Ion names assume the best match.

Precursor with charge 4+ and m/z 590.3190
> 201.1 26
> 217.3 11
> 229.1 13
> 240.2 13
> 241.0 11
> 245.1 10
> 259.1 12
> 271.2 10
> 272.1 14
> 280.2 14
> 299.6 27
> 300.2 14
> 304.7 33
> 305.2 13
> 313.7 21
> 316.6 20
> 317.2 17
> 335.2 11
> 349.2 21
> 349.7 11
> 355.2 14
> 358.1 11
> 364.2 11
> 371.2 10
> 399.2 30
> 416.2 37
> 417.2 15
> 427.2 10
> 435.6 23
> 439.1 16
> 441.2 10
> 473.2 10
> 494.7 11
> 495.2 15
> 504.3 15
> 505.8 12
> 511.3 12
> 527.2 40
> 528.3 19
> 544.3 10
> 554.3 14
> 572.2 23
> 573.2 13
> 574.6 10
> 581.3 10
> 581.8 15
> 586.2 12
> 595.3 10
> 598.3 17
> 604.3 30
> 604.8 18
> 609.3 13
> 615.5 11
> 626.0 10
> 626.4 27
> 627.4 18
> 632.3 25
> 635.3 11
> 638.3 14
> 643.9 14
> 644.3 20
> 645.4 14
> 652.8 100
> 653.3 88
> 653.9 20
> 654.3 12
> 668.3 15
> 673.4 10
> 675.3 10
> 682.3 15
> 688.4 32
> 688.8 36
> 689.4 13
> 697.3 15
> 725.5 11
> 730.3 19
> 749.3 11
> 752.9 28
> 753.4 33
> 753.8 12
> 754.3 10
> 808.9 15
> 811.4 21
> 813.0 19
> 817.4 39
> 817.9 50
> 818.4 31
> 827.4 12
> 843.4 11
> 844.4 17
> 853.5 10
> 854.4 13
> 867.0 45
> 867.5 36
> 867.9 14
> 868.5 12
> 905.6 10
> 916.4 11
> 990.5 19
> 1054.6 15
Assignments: b2 at 271.2, a3 at 371.2, b3 at 399.2, b4 at 527.2, b4 13C at 528.3, y10²⁺ at 604.3, b5 at 626.4, y5 at 632.3, y11²⁺ at 652.8, y12²⁺ at 688.8, b6 at 725.5, y13²⁺ at 752.9, y14²⁺ at 817.9, b7 at 854.4, y15²⁺ at 867.0, y16²⁺ at 916.4, b9 at 1054.6
Leading candidate: RNQKVVEEAPSIFLDAETRR, probability 0.99
Theoretical neutral mass: 2357.2452 Da | Precursor mass error: +0.7 ppm | Share of listed intensity explained: 26% | Taxon: Homo sapiens | Observed mass: 2357.247 Da

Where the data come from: Organism(s): Homo sapiens. The sample: strain: HEK293A; material: cells; genotype: co-transfected NTD-RRP1B and CTD-PP1g split TurboID; treatment: biotin labeling; time: 4 h biotin labeling; extract: streptavidin affinity purification, on-bead digestion. The protease used was trypsin. For these measurements the instrument was LTQ Orbitrap and fragmentation was done by HCD. Fragments were measured at unit resolution, so match them within 0.5 m/z.